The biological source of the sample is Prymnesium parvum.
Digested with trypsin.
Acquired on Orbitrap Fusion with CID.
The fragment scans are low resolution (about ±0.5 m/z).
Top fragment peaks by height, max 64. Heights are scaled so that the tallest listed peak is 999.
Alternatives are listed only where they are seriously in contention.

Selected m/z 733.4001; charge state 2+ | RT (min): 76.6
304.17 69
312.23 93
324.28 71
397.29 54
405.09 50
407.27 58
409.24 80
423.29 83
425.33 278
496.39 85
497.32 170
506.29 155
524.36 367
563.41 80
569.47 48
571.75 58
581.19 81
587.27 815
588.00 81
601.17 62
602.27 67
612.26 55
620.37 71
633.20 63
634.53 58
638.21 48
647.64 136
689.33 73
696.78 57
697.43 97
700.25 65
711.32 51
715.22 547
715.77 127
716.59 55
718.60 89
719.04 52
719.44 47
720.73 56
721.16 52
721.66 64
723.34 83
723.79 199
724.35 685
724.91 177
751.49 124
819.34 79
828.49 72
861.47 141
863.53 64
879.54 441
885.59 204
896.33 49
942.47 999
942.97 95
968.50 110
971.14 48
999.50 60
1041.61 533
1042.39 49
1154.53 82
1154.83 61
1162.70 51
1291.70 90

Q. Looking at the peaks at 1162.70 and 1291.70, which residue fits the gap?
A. That is a gap of 129.00, so it matches glutamate (E) (residue mass 129.04).

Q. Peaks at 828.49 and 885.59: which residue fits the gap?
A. Subtraction gives 57.10, which matches the residue mass of glycine (G) (57.02).

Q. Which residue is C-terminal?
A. R, arginine.

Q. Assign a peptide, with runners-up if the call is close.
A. TPLLVGGLQPGEER - 99%

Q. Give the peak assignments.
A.
* 304.17 = y2
* 312.23 = b3
* 397.29 = a4
* 407.27 = b4-18
* 425.33 = b4
* 496.39 = a5
* 506.29 = b5-18
* 524.36 = b5
* 563.41 = b6-18
* 587.27 = y5
* 620.37 = b7-18
* 634.53 = y12^2
* 697.43 = y6-18
* 715.22 = y6
* 724.35 = p-18^2
* 751.49 = b8
* 828.49 = y7
* 861.47 = b9-18
* 879.54 = b9
* 885.59 = y8
* 942.47 = y9
* 1041.61 = y10
* 1154.53 = y11
* 1162.70 = b12
* 1291.70 = b13

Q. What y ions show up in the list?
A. y2, y5, y6, y7, y8, y9, y10, y11 and y12.

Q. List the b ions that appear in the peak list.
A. b3, b4, b5, b8, b9, b12 and b13.

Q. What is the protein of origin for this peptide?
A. Bms1-type G domain-containing protein (AB1Y20_017204, A0AB34I7B0), residues 831 to 844.